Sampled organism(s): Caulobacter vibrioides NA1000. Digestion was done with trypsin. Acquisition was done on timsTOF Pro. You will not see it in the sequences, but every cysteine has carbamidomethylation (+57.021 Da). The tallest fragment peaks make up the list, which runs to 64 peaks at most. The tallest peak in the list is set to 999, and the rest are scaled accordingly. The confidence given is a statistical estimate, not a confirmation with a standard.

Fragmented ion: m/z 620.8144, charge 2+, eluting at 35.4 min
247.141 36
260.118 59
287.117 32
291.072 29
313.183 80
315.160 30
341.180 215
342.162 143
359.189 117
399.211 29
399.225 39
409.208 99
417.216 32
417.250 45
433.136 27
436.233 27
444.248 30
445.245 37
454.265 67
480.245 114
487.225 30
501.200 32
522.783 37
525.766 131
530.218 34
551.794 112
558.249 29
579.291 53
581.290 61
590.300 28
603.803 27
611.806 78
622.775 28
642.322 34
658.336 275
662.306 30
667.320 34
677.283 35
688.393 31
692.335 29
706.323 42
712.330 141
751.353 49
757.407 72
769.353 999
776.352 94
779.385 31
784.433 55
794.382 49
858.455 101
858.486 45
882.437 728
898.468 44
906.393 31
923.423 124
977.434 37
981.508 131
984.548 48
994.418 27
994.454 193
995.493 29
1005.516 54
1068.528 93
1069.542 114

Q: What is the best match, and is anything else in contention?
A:
1. ATSVIGMTAFDK, almost certain

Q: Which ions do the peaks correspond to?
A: b4-H2O (341.18) | b4 (359.19) | y3 (409.21) | b5-H2O (454.27) | y4 (480.25) | y10-H2O 2+ (525.77) | y5 (581.29) | precursor-H2O 2+ (611.81) | b7-H2O (642.32) | y6 (712.33) | y7-H2O (751.35) | y7 (769.35) | y8 (882.44) | y9 (981.51) | y10 (1068.53)